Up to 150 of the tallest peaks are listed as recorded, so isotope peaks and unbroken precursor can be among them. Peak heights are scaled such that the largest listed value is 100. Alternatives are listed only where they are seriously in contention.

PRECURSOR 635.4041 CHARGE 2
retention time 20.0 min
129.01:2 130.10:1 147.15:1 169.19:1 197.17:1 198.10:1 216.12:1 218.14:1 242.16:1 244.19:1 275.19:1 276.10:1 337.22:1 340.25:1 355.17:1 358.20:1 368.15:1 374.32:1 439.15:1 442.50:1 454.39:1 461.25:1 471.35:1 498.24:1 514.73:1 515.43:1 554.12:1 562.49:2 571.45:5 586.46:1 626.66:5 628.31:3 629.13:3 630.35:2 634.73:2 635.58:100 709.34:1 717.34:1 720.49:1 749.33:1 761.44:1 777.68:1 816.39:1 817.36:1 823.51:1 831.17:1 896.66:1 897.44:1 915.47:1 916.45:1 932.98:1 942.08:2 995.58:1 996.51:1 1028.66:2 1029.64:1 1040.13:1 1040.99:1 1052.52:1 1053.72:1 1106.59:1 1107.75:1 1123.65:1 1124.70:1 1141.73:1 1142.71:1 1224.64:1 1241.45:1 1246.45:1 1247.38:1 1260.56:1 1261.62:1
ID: KLLVQRASVGAK
P(correct): 99%
Lower-ranked matches: none
Molecular formula: C56H104N18O15; Monoisotopic mass: 1268.7929 Da; Error: +0.6 ppm; Intensity explained: 15%; Cleavages seen: 9 of 11; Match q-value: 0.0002; Protein: Splicing factor U2AF 65 kDa subunit (U2af2, P26369); Species: Mus musculus
Identified fragments:
147.15	y1
218.14	y2
242.16	b2
275.19	y3
337.22	b3-H2O
355.17	b3
374.32	y4
454.39	b4
461.25	y5
571.45	y11²⁺
626.66	p-H2O²⁺
720.49	b6-H2O
816.39	y8
817.36	y8 13C
896.66	b8
915.47	y9
916.45	y9 13C
995.58	b9
996.51	b9 13C
1028.66	y10
1029.64	y10 13C
1106.59	b11-NH3
1123.65	b11
1124.70	y11-NH3
1141.73	y11
1142.71	y11 13C

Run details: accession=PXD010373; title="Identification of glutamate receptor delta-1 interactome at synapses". The sample comes from Mus musculus. Sample conditions: strain: Swiss; material: brain synaptic membrane fraction; time: postnatal day 15; extract: immunoprecipitation, on-bead tryptic digest. For digestion, trypsin was used. Run on Orbitrap Fusion Lumos, fragmented with HCD. Fragment masses are of low resolution, good to about 0.5 m/z.